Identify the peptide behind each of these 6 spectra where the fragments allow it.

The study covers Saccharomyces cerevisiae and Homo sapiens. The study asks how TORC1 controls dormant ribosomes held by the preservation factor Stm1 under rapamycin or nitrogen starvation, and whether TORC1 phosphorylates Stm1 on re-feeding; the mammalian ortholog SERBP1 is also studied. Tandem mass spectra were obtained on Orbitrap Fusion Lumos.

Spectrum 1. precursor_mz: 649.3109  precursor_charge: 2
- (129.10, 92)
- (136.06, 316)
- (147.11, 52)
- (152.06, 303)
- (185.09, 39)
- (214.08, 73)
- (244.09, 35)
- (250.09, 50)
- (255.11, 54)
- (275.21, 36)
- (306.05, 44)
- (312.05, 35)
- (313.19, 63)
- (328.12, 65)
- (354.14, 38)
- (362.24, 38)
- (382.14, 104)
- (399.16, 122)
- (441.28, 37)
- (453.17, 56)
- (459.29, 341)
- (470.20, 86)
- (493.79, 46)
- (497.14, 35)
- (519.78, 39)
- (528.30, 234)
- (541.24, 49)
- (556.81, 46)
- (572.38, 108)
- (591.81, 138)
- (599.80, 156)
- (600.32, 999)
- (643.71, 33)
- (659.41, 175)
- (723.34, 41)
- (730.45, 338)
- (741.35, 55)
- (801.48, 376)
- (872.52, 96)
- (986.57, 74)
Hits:
1) SGS(+79.97)NAAASLPSKK: almost certain
PTMs: phosphorylation on S3 | Bonds covered: 10 of 12 | Residues the ladder does not order: S1-S3
Peak annotations:
| m/z | ion |
|---|---|
| 129.10 | y1-H2O |
| 147.11 | y1 |
| 185.09 | internal-PS |
| 214.08 | b3-H3PO4 |
| 275.21 | y2 |
| 313.19 | internal-PSK |
| 328.12 | b4-H3PO4 |
| 362.24 | y3 |
| 399.16 | b5-H3PO4 |
| 441.28 | y4-H2O |
| 459.29 | y4 |
| 470.20 | b6-H3PO4 |
| 493.79 | y10 2+ |
| 497.14 | b5 |
| 528.30 | y11-H3PO4 2+ |
| 541.24 | b7-H3PO4 |
| 556.81 | y12-H3PO4 2+ |
| 572.38 | y5 |
| 600.32 | precursor-H3PO4 2+ |
| 659.41 | y6 |
| 730.45 | y7 |
| 741.35 | b9-H3PO4 |
| 801.48 | y8 |
| 872.52 | y9 |
| 986.57 | y10 |

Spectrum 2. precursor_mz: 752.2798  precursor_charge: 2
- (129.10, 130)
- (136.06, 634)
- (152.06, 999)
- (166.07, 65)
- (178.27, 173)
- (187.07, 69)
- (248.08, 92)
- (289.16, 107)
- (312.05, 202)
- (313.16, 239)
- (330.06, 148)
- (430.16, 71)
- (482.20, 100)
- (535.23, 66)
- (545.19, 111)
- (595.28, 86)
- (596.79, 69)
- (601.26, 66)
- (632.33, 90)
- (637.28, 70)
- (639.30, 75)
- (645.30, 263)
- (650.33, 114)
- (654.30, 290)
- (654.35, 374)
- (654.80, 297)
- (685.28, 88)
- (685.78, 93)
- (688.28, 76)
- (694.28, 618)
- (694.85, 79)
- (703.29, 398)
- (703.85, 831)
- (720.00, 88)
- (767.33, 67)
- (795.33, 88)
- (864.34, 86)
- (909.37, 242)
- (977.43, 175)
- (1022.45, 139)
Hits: no reliable match

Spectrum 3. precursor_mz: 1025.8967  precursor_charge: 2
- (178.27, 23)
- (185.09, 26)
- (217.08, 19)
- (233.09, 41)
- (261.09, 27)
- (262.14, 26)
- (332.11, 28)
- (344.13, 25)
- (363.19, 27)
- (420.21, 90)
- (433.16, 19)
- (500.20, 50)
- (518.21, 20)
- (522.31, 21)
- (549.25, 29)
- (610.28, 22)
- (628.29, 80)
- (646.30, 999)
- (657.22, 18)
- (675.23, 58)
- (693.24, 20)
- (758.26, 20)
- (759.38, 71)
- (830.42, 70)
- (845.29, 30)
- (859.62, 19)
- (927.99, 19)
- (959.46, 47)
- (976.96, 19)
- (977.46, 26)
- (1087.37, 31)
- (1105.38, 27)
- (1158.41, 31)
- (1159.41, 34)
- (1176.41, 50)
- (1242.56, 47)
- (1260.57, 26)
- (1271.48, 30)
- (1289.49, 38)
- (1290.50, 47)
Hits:
1) EMTDDTTS(+79.97)MEAIPEGTDK: about even
2) EMTDDTT(+79.97)SMEAIPEGTDK: less likely
Peak annotations (best match):
| m/z | ion |
|---|---|
| 217.08 | internal-TD |
| 233.09 | a2 |
| 261.09 | b2 |
| 262.14 | y2 |
| 332.11 | internal-TDD |
| 344.13 | b3-H2O |
| 363.19 | y3 |
| 420.21 | y4 |
| 433.16 | internal-TDDT |
| 500.20 | internal-PEGTD |
| 549.25 | y5 |
| 628.29 | y6-H2O |
| 646.30 | y6 |
| 675.23 | b6-H2O |
| 693.24 | b6 |
| 759.38 | y7 |
| 830.42 | y8 |
| 959.46 | y9 |
| 1260.57 | y12-H3PO4 |

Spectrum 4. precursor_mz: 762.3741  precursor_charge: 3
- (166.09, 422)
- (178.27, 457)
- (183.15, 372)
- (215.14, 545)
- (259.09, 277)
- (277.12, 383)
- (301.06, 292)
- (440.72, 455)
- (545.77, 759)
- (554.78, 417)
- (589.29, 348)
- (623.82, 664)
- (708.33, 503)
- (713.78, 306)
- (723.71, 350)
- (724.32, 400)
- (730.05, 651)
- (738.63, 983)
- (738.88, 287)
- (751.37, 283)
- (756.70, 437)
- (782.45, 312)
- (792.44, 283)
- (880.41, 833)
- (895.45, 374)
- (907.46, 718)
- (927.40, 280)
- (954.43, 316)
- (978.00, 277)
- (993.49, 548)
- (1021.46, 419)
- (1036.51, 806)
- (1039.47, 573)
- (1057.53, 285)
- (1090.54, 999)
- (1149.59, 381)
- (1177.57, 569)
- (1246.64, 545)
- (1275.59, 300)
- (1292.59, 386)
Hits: unknown

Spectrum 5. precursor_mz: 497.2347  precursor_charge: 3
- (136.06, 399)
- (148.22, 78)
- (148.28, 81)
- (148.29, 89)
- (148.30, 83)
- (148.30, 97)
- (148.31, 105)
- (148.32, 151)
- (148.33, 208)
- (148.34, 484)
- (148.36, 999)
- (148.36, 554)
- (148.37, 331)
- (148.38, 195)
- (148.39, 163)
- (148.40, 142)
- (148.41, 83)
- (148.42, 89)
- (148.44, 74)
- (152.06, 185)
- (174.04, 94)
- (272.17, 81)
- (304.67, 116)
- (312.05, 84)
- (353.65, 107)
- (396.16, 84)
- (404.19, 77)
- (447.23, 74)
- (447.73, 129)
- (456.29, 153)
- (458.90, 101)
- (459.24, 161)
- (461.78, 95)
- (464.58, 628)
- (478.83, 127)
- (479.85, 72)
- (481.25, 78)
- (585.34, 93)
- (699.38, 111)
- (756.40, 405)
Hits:
1) RSSVS(+79.97)HGNEAIPR: about even
2) RSS(+79.97)VSHGNEAIPR: less likely
3) RS(+79.97)SVSHGNEAIPR: less likely
Peak annotations (best match):
| m/z | ion |
|---|---|
| 272.17 | y2 |
| 396.16 | b7 2+ |
| 404.19 | b8-H3PO4 2+ |
| 447.23 | y8 2+ |
| 456.29 | y4 |
| 464.58 | precursor-H3PO4 3+ |
| 585.34 | y5 |
| 699.38 | y6 |
| 756.40 | y7 |

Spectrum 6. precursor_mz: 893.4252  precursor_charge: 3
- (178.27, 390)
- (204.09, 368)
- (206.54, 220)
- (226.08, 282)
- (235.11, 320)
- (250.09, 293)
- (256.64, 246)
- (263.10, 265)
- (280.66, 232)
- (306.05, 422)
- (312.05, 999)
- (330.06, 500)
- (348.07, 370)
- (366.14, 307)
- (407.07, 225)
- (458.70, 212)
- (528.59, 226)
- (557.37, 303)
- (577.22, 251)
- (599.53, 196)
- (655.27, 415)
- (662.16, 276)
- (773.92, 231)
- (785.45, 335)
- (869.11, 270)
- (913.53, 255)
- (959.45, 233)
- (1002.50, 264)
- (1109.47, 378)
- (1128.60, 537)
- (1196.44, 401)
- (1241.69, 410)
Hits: no reliable match